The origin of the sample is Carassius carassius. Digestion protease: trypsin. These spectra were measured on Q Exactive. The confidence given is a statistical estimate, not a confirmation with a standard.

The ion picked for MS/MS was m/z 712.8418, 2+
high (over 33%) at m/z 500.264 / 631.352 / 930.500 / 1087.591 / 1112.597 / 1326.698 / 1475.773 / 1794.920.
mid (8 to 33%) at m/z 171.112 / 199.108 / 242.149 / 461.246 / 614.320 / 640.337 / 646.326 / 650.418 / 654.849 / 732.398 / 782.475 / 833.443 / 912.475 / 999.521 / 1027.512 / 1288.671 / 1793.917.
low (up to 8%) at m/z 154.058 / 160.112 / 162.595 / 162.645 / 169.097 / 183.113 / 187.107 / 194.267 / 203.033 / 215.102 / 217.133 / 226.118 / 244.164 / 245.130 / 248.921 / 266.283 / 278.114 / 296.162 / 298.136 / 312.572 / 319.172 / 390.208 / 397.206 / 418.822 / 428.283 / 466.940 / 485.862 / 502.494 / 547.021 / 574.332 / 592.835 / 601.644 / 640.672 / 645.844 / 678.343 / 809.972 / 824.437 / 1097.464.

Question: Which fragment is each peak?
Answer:
int. GL	171.11
a2	187.11
int. PT	199.11
b2	215.10
int. GLA	242.15
y3	319.17
y4	390.21
b4-H3PO4	397.21
y5	461.25
y11-H3PO4++	500.26
y6	574.33
y7-NH3	614.32
y7	631.35
y8	732.40
y9	833.44
y10	930.50
y11-H3PO4	999.52
y12-H3PO4	1112.60

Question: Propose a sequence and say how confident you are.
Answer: VDLS[Phospho]PTTGLAASGR
Certainty: very strong

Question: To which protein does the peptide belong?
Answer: Neurofibromin (nf1b, A0A6P6KX45, Carassius auratus), residues 2718 to 2731.

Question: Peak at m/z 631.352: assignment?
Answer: The peak at m/z 631.352 is the ion y7, which here means the last 7 residues (GLAASGR), charge 1+.

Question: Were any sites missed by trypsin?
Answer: It has none.